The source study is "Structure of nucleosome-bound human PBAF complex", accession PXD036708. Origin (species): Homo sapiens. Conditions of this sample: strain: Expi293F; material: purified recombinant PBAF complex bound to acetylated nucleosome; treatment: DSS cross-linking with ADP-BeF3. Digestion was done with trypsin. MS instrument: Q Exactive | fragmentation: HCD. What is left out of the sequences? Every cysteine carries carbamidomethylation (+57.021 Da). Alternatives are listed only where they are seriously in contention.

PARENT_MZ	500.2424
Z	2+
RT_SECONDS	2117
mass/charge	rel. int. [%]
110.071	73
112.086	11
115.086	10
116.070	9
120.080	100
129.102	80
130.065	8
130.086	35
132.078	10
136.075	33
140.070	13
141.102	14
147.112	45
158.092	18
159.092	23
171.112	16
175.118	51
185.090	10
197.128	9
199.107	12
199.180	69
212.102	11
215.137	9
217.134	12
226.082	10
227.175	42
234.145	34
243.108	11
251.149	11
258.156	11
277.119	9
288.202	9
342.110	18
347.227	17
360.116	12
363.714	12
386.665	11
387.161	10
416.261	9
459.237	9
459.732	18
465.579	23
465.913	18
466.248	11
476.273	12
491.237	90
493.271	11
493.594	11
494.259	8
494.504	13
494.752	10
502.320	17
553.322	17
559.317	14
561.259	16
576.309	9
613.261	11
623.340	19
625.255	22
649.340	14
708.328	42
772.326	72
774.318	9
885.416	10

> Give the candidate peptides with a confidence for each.
QTM[+15.9949]FELSK (0.99)

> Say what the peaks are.
120.080,immonium F
491.237,p-H2O^2+
129.102,y1-H2O
147.112,y1
130.086,y1-NH3
234.145,y2
623.340,y5
347.227,y3
360.116,b3-NH3
476.273,y4
212.102,b2-H2O
459.237,y4-NH3